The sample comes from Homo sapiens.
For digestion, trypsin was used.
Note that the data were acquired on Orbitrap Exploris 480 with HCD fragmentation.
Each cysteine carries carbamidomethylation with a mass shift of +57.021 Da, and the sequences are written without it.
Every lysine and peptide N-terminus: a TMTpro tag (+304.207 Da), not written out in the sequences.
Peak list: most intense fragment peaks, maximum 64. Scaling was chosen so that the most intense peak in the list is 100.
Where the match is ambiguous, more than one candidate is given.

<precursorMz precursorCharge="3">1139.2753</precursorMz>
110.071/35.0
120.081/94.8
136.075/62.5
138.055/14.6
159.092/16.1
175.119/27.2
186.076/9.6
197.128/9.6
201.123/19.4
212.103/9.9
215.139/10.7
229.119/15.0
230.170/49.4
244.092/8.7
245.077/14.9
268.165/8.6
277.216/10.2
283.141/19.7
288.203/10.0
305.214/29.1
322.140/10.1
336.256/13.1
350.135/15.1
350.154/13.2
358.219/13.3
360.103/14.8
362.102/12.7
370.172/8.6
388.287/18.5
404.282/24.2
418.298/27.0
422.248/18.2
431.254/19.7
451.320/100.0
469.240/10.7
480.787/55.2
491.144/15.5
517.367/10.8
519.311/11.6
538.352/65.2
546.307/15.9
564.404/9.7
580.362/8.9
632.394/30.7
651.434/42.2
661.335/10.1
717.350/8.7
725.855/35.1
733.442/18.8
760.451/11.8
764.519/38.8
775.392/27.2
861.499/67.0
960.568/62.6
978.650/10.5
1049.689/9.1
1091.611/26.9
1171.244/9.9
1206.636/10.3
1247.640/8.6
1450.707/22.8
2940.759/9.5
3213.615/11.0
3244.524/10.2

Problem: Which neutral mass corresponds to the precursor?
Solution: 3414.804 Da, i.e. (m/z − 1.00728) × 3.

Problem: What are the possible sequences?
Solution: VDLTQVMDDEVFMAFASYATIILSK (prob. 99%)

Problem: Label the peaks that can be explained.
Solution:
120.081: Imm-F
136.075: Imm-Y
197.128: int(LT-H2O)
201.123: int(LS)
215.139: int(LT)
229.119: int(DL)
245.077: int(DE)
305.214: whole tag
322.140: int(ASY)
350.154: int(FMA)
360.103: int(DDE)
362.102: int(MDD)
404.282: b1
451.320: y1
491.144: int(MDDE)
519.311: b2
538.352: y2
632.394: b3
651.434: y3
733.442: b4
764.519: y4
861.499: b5
960.568: b6
978.650: y6
1049.689: y7
1091.611: b7
1206.636: b8
1450.707: b10